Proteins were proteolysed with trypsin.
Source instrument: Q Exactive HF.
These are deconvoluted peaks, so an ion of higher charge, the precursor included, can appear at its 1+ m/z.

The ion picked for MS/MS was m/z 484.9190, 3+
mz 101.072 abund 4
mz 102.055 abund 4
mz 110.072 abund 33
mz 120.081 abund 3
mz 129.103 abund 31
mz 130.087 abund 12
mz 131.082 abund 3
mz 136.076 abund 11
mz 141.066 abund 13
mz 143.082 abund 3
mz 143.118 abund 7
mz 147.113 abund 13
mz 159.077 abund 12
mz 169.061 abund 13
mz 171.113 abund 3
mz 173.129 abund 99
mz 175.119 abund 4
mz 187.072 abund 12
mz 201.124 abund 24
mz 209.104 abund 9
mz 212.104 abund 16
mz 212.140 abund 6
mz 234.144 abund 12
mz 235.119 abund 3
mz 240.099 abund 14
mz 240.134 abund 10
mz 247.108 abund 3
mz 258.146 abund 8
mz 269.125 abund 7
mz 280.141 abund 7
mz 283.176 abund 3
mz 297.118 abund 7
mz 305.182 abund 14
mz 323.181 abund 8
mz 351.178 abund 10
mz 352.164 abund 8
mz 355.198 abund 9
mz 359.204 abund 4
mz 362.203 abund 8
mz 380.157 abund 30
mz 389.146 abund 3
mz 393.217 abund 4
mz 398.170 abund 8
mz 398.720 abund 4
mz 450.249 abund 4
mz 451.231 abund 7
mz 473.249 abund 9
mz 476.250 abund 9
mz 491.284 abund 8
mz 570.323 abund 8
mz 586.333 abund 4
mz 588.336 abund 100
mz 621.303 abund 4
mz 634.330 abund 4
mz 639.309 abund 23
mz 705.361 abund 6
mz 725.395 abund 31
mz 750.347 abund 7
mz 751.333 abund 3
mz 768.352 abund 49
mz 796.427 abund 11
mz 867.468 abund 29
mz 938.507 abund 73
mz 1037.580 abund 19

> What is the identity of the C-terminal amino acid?
K = lysine.

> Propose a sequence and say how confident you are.
EGAGTVAAAHPSVASK 99%

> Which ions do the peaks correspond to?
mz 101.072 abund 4 ?
mz 102.055 abund 4 a1
mz 110.072 abund 33 immonium H
mz 120.081 abund 3 ?
mz 129.103 abund 31 y1-H2O
mz 130.087 abund 12 y1-NH3
mz 131.082 abund 3 ?
mz 136.076 abund 11 ?
mz 141.066 abund 13 ?
mz 143.082 abund 3 AA internal
mz 143.118 abund 7 VA-CO internal
mz 147.113 abund 13 y1
mz 159.077 abund 12 a2
mz 169.061 abund 13 b2-H2O
mz 171.113 abund 3 VA internal
mz 173.129 abund 99 TV-CO internal
mz 175.119 abund 4 ?
mz 187.072 abund 12 b2
mz 201.124 abund 24 TV internal
mz 209.104 abund 9 AH internal
mz 212.104 abund 16 ?
mz 212.140 abund 6 ?
mz 234.144 abund 12 y2
mz 235.119 abund 3 HP internal
mz 240.099 abund 14 b3-H2O
mz 240.134 abund 10 GTV-H2O internal
mz 247.108 abund 3 ?
mz 258.146 abund 8 GTV internal
mz 269.125 abund 7 ?
mz 280.141 abund 7 AAH internal
mz 283.176 abund 3 ?
mz 297.118 abund 7 b4-H2O
mz 305.182 abund 14 y3
mz 323.181 abund 8 ?
mz 351.178 abund 10 AAAH internal
mz 352.164 abund 8 ?
mz 355.198 abund 9 PSVA internal
mz 359.204 abund 4 ?
mz 362.203 abund 8 ?
mz 380.157 abund 30 ?
mz 389.146 abund 3 ?
mz 393.217 abund 4 ?
mz 398.170 abund 8 b5-H2O
mz 398.720 abund 4 y8^2+
mz 450.249 abund 4 ?
mz 451.231 abund 7 ?
mz 473.249 abund 9 ?
mz 476.250 abund 9 ?
mz 491.284 abund 8 y5
mz 570.323 abund 8 y6-H2O
mz 586.333 abund 4 ?
mz 588.336 abund 100 y6
mz 621.303 abund 4 ?
mz 634.330 abund 4 ?
mz 639.309 abund 23 b8-H2O
mz 705.361 abund 6 ?
mz 725.395 abund 31 y7
mz 750.347 abund 7 ?
mz 751.333 abund 3 ?
mz 768.352 abund 49 ?
mz 796.427 abund 11 y8
mz 867.468 abund 29 y9
mz 938.507 abund 73 y10
mz 1037.580 abund 19 y11

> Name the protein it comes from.
Probable quinone oxidoreductase (BJF96_g8850, A0A2J8EYR9), residues 74 to 89.

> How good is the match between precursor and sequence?
A theoretical m/z of 484.9196 puts the error at -1.2 ppm.

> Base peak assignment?
m/z 588.336: y6, the last 6 residues (PSVASK), charge 1+.

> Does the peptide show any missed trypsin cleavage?
None.